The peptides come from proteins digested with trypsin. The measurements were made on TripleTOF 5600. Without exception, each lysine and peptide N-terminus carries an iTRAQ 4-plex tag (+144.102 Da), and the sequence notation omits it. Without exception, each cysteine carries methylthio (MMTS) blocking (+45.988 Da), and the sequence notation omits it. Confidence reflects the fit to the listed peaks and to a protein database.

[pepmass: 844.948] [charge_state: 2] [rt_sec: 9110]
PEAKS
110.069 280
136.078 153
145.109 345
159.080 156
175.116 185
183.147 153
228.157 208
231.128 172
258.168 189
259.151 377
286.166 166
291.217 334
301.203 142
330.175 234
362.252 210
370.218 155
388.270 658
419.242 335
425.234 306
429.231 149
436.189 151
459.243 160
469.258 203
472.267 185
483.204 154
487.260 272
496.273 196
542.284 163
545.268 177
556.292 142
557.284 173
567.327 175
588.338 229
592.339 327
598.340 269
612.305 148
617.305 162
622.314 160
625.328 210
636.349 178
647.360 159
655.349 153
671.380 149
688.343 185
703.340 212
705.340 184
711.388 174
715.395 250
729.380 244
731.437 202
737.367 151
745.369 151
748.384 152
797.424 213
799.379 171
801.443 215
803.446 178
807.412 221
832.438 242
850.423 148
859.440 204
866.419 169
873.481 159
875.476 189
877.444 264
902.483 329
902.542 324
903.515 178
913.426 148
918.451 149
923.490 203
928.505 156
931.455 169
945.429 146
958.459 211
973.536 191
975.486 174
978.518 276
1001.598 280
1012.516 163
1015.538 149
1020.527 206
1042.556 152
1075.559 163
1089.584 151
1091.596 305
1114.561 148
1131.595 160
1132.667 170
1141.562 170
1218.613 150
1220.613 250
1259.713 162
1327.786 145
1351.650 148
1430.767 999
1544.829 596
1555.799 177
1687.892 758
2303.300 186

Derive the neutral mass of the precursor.
Take the m/z, subtract 1.00728, multiply what remains by 2, and you get 1687.881 Da.

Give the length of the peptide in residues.
A total of 13 residues.

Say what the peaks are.
ion	m/z
tag ion	145.109
y1	175.116
b1	259.151
y3	419.242
b4	598.340
y5-H2O	617.305
y7-H2O	859.440
y7	877.444
b7-H2O	923.490
y9	1091.596
y10	1220.613
y12	1430.767

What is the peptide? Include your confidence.
NPLELTELTDLMR
How sure: 0.99

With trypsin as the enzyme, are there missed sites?
No, none.